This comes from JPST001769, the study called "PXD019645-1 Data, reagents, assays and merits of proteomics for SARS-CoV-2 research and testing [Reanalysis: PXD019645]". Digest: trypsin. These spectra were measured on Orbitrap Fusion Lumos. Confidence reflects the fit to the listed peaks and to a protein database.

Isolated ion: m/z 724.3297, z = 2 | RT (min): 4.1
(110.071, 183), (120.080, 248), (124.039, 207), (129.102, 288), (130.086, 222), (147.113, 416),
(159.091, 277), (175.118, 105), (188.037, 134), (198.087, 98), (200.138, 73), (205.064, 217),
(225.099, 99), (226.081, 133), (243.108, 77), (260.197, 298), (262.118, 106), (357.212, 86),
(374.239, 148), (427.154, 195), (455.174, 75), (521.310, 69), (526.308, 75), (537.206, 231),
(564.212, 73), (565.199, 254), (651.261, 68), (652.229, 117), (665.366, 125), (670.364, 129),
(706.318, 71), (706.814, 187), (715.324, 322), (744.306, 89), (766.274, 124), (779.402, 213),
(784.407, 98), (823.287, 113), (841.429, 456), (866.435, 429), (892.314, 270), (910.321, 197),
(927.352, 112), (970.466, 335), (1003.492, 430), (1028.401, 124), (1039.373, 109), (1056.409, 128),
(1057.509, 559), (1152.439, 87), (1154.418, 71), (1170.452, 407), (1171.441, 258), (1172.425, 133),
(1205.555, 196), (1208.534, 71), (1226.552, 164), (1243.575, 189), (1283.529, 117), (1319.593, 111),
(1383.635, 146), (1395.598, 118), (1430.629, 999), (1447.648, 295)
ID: QNSDHSNGSFNLK
Confidence: 99%
Mods: none
Theoretical neutral mass: 1446.6488 Da
Backbone bonds with an ion: 10 of 12
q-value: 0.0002
Order not shown by the fragments: S3-D4, G8-S9
Peak assignments: y_1 +K at 147.113 | y_2 +L at 260.197 | y_3 +N at 374.239 | y_4 +F at 521.310 | y_6 +GS at 665.366 | y_7 +N at 779.402 | y_8 +S at 866.435 | y_9 +H at 1003.492 | y_11 +SD at 1205.555 | y_12 +N at 1319.593 | b_2 +QN at 243.108 | b_9 at 927.352 | y_1-H2O at 129.102 | y_1-NH3 at 130.086 | y_3-NH3 at 357.212 | b_2-H2O at 225.099 | b_2-NH3 at 226.081 | b_4-H2O at 427.154 | b_5-H2O at 564.212 | b_5-NH3 at 565.199 | b_6-NH3 at 652.229 | b_7-NH3 at 766.274 | b_8-NH3 at 823.287 | b_9-NH3 at 910.321 | b_9-H2O 2+ at 455.174 | b_10-H2O at 1056.409 | b_11-H2O at 1170.452 | b_11-NH3 at 1171.441 | b_12-H2O at 1283.529 | precursor-H2O 2+ at 715.324 | precursor at 1447.648 | int(FN) at 262.118 | imm. H at 110.071 | imm. F at 120.080